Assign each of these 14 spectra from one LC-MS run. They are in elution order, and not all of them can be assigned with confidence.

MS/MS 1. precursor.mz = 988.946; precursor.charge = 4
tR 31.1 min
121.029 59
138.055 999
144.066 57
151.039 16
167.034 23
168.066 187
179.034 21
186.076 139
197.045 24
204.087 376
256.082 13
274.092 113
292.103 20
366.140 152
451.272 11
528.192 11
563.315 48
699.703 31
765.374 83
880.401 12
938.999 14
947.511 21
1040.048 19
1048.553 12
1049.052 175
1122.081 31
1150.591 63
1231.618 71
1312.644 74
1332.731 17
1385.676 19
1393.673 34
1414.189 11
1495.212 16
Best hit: unassigned

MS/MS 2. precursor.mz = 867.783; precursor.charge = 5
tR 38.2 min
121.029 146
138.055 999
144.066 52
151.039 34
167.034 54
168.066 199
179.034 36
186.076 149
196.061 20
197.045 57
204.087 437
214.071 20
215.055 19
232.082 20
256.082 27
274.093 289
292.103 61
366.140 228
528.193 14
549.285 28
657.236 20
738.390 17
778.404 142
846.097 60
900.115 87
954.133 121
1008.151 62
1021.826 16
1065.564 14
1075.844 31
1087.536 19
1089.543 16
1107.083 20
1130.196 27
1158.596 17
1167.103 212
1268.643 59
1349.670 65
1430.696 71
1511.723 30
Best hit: unassigned

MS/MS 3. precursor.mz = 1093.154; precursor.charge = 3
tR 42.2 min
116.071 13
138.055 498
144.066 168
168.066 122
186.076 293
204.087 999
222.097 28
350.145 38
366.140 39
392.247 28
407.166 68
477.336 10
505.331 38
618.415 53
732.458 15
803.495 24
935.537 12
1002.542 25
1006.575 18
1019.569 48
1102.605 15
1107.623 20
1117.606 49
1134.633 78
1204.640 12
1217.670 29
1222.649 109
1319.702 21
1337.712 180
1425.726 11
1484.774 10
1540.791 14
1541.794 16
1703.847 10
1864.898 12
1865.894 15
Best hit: [+304.2071]-SIINATDP carrying about 2143 Da of N-glycan of unsettled composition
ID confidence: very likely
Peak annotations:
ox HexNAc	204.087
ox HexNAc fragment	138.055
ox HexNAc-H2O	186.076
Y1	1337.712
ox HexNAc fragment	144.066
ox HexNAc-2H2O	168.066
Y0	1134.633
b_3	618.415
b_7	1019.569
ox HexHexNAc	366.140
b_2	505.331
b_1	392.247
b_7-NH3	1002.542
b_5	803.495
Y2 M+1	1541.794
Y4 M+1	1865.894
b_4	732.458
Y2	1540.791
y_1	116.071
Y4	1864.898
a_2	477.336

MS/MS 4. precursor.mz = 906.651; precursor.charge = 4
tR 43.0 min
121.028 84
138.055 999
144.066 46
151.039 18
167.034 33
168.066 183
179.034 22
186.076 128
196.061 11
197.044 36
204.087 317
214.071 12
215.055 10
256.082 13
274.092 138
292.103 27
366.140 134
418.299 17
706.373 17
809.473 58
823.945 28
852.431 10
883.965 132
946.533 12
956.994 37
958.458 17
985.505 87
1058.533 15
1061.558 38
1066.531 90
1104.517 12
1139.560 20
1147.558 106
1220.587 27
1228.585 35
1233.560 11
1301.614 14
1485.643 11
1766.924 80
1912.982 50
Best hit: no peptide assigned

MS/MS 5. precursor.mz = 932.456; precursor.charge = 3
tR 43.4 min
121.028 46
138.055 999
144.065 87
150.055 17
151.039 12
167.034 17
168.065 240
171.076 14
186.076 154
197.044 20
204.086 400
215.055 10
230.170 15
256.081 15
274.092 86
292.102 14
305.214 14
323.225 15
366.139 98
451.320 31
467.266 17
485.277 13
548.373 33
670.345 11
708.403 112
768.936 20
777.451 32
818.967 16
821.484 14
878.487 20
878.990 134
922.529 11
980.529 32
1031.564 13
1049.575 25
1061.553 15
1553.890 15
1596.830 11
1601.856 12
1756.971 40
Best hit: [+304.2071]-GGNVTLPC[+57.0215]K[+304.2071], glycosylated (about 1241 Da of glycan, composition uncertain)
ID confidence: very likely
Peak annotations:
ox HexNAc fragment	138.055
ox HexNAc	204.086
ox HexNAc-2H2O	168.065
ox HexNAc-H2O	186.076
Y1++	878.990
y_3	708.403
ox HexHexNAc	366.139
ox HexNAc fragment	144.065
Y1	1756.971
Y2++	980.529
Y0++	777.451
y_1	451.320
Y3++	1061.553
Y0	1553.890
tag ion	305.214
y_4	821.484
y_5	922.529

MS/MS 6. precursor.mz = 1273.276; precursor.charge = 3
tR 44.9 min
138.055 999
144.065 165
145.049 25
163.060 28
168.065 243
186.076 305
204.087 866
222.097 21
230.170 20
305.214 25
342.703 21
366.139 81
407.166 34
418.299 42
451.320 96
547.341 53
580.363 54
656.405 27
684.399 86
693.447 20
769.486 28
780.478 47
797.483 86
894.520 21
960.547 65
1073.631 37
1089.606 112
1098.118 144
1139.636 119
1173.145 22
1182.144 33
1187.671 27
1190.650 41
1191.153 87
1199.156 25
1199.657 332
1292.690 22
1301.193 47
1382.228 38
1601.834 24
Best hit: [+304.2071]-LEHLYLNN[+1622.5816]NSIEK[+304.2071]
ID confidence: very likely
Peak annotations:
ox HexNAc fragment	138.055
ox HexNAc	204.087
Y1++	1199.657
ox HexNAc-H2O	186.076
ox HexNAc-2H2O	168.065
ox HexNAc fragment	144.065
Y0++	1098.118
y_1	451.320
b_3	684.399
b_4	797.483
ox HexHexNAc	366.139
b_5	960.547
y_2	580.363
b_2	547.341
Y2++	1301.193
y_4	780.478
b_1	418.299
Y3++	1382.228
b_6	1073.631
a_4	769.486
a_3	656.405
b_7	1187.671
tag ion	305.214
y_5	894.520
b_3++	342.703
y_3	693.447

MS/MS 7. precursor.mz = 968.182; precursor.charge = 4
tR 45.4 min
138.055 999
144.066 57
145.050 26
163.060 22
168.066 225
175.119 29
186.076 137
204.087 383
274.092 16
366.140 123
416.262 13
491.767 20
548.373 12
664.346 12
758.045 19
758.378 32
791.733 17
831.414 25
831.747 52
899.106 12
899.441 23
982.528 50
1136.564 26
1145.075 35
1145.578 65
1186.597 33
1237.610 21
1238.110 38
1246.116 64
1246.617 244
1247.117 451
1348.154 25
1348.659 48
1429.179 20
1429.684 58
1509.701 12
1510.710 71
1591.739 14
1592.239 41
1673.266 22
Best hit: none found

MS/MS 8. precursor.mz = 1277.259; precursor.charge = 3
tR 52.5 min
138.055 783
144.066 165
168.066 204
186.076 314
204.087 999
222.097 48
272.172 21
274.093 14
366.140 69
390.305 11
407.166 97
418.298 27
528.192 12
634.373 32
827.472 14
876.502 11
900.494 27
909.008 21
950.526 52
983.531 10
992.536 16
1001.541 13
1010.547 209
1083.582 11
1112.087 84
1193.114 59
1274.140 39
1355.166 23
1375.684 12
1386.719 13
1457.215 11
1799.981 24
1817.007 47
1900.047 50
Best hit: [+304.2071]-ITDIEN[+2012.7454]GSLANIPR
ID confidence: very likely
Peak annotations:
ox HexNAc	204.087
ox HexNAc fragment	138.055
ox HexNAc-H2O	186.076
Y1++	1010.547
ox HexNAc-2H2O	168.066
ox HexNAc fragment	144.066
Y2++	1112.087
ox HexHexNAc	366.140
Y3++	1193.114
Y0	1817.007
Y4++	1274.140
b_3	634.373
b_1	418.298
Y5++	1355.166
Y0++	909.008
y_2	272.172
y_8	827.472
ox Hex2HexNAc	528.192
b_5	876.502
a_1	390.305
Y1+Fuc++	1083.582

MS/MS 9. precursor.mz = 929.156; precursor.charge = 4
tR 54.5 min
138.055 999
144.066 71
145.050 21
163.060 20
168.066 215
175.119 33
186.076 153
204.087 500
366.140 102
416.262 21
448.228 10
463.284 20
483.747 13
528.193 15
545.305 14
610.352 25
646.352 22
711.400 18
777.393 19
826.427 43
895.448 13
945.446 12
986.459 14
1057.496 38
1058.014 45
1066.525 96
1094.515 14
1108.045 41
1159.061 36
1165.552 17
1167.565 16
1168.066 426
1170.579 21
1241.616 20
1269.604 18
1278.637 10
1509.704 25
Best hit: [+304.2071]-GTFTDC[+57.0215]ALAN[+1581.5551]MTEQIR
ID confidence: very likely
Peak annotations:
ox HexNAc fragment	138.055
ox HexNAc	204.087
Y1++	1168.066
ox HexNAc-2H2O	168.066
ox HexNAc-H2O	186.076
ox HexHexNAc	366.140
Y0++	1066.525
ox HexNAc fragment	144.066
b_5	826.427
b_7	1057.496
y_1	175.119
b_3	610.352
y_5	646.352
b_8	1170.579
y_3	416.262
b_2	463.284
b_9	1241.616
y_6	777.393
Y2++	1269.604
b_4	711.400
ox Hex2HexNAc	528.193
y_4	545.305
b_6	986.459
y_8-NH3	945.446

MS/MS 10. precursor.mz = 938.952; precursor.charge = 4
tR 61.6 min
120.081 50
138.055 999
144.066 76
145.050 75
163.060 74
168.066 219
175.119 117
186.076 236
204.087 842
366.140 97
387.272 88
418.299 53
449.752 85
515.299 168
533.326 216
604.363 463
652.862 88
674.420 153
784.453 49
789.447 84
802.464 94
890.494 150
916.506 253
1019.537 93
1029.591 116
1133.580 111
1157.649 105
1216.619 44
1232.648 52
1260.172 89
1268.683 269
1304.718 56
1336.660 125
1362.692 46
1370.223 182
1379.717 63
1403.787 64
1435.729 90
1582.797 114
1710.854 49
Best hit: [+304.2071]-LDAPTNLQFVN[+1216.4229]ETDSTVLVR
ID confidence: very likely
Peak annotations:
ox HexNAc fragment	138.055
ox HexNAc	204.087
b_3	604.363
Y0++	1268.683
b_6	916.506
ox HexNAc-H2O	186.076
ox HexNAc-2H2O	168.066
b_2	533.326
Y1++	1370.223
y_6	674.420
y_8	890.494
y_1	175.119
b_7	1029.591
y_10	1133.580
b_8	1157.649
ox HexHexNAc	366.140
b_5	802.464
y_9	1019.537
y_3	387.272
y_7	789.447
ox HexNAc fragment	144.066
b_10	1403.787
y_12	1379.717
b_9	1304.718
b_1	418.299
y_11	1232.648
immonium F	120.081
b_5-H2O	784.453
y_12-NH3	1362.692

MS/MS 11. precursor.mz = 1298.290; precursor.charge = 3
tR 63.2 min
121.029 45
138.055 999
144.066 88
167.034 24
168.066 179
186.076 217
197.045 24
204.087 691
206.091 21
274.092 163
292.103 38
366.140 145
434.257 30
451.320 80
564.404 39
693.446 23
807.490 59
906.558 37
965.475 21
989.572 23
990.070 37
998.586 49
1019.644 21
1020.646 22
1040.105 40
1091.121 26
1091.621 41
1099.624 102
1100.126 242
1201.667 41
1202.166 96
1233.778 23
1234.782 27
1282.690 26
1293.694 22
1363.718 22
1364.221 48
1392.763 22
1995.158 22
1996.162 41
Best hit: [+304.2071]-EVNDTLLVNELK[+304.2071] carrying about 1898 Da of N-glycan of unsettled composition
ID confidence: very likely
Peak annotations:
ox HexNAc fragment	138.055
ox HexNAc	204.087
Y1++ M+1	1100.126
ox HexNAc-H2O	186.076
ox HexNAc-2H2O	168.066
ox NeuAc-H2O	274.092
ox HexHexNAc	366.140
Y1++	1099.624
ox HexNAc fragment	144.066
y_1	451.320
y_4	807.490
Y0 M+1	1996.162
y_2	564.404
ox NeuAc	292.103
y_5	906.558
b_1	434.257
y_8 M+1	1234.782
y_8	1233.778
y_3	693.446
Y0	1995.158
y_6 M+1	1020.646
y_6	1019.644

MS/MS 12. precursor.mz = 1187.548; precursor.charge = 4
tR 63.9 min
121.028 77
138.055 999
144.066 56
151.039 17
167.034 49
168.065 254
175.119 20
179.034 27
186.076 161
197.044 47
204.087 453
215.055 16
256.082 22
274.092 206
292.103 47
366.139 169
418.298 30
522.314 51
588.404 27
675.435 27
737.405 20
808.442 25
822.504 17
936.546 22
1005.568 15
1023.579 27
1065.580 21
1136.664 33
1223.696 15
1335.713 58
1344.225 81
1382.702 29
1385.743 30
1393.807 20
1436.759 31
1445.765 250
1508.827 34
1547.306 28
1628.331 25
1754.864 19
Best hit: [+304.2071]-LGLSFNSISAVDN[+2059.7349]GSLANTPHLR
ID confidence: very likely
Peak annotations:
ox HexNAc fragment	138.055
ox HexNAc	204.087
ox HexNAc-2H2O	168.065
Y1++	1445.765
ox NeuAc-H2O	274.092
ox HexHexNAc	366.139
ox HexNAc-H2O	186.076
Y0++	1344.225
ox HexNAc fragment	144.066
y_4	522.314
ox NeuAc	292.103
b_12	1508.827
b_8	1136.664
b_1	418.298
Y2++	1547.306
b_7	1023.579
b_3	588.404
b_4	675.435
Y3++	1628.331
y_7	808.442
b_6	936.546
y_10	1065.580
y_1	175.119
b_11	1393.807
y_6	737.405
b_5	822.504
b_9	1223.696
b_7-H2O	1005.568

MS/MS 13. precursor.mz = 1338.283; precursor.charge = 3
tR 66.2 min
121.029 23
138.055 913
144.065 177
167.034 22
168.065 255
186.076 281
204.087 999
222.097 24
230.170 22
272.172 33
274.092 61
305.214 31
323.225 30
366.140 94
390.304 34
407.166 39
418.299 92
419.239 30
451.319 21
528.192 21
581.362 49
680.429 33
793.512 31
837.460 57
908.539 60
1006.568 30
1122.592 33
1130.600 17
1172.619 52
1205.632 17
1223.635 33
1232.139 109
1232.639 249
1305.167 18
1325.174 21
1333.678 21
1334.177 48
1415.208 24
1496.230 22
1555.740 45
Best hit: [+304.2071]-IYVLDGTQNDTAFVFPR, glycosylated (about 1753 Da of glycan, composition uncertain)
ID confidence: very likely
Peak annotations:
ox HexNAc	204.087
ox HexNAc fragment	138.055
ox HexNAc-H2O	186.076
ox HexNAc-2H2O	168.065
Y1++ M+1	1232.639
ox HexNAc fragment	144.065
Y1++	1232.139
ox HexHexNAc	366.140
b_1	418.299
b_5	908.539
y_7	837.460
b_2	581.362
Y2++ M+1	1334.177
a_1	390.304
b_3	680.429
y_2	272.172
tag ion	305.214
b_4	793.512
y_3	419.239
ox Hex2HexNAc	528.192
Y2++	1333.678
Y1+Fuc++	1305.167
Y0++	1130.600

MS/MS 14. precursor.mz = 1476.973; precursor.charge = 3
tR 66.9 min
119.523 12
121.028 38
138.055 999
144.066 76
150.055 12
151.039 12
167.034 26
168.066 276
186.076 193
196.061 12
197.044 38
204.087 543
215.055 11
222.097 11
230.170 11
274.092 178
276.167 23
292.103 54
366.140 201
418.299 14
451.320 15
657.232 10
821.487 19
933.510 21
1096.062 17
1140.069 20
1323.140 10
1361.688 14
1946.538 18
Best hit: unidentified

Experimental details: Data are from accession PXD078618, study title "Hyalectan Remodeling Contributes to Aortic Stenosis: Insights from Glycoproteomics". Species of origin: Homo sapiens. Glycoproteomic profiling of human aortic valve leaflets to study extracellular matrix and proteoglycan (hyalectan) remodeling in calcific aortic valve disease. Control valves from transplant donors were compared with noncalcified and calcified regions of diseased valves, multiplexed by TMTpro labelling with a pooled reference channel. The sample: material: aortic valve leaflet; extract: guanidine HCl extract, glycopeptide enriched (HILIC-Z); multiplexed groups: control valve, noncalcified and calcified regions of diseased valve, pooled reference. Enzyme: trypsin. Peptides were fragmented with HCD and the spectra were recorded on Orbitrap Ascend.